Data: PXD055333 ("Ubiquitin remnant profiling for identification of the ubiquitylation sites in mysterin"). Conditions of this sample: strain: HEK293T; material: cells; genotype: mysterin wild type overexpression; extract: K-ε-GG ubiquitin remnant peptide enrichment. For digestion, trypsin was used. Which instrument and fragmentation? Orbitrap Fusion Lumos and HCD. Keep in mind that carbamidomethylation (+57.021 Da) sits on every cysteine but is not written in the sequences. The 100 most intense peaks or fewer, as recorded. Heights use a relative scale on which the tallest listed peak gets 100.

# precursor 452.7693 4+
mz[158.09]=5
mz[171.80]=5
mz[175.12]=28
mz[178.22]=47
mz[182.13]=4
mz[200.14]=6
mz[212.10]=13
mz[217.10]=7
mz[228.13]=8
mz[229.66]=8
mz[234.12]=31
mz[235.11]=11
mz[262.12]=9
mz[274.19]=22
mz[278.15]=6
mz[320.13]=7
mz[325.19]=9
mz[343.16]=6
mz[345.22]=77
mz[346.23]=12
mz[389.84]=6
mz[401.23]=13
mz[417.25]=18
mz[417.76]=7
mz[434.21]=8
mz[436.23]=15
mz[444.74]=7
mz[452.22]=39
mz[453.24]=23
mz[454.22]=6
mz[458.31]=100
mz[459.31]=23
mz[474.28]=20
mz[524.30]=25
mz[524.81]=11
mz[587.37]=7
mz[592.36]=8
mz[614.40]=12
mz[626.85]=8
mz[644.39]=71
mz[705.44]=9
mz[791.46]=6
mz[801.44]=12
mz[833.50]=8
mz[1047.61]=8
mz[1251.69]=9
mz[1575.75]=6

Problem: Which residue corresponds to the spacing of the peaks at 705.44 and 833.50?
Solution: The step is 128.06; glutamine (Q) has residue mass 128.06 and matches it.

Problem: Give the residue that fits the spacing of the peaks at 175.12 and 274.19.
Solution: Between the peaks lies a gap of 99.07, matching valine (V), for which the residue mass is 99.07.

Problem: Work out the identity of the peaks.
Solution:
175.12,y1
274.19,y2
345.22,y3
458.31,y4
229.66,y4++
614.40,y6
592.36,b4
705.44,b5
833.50,b6
417.25,b6++
524.30,b8++
1251.69,b10
158.09,y1-NH3
325.19,b2-NH3
200.14,int. QV-CO
228.13,int. QV
320.13,int. DFG
343.16,int. QVD
346.23,y3 isotope
417.76,b6++ isotope
459.31,y4 isotope
524.81,b8++ isotope

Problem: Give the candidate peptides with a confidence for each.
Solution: VK[+114.0429]HLIQVDFGVLAVR
Estimated confidence: 0.99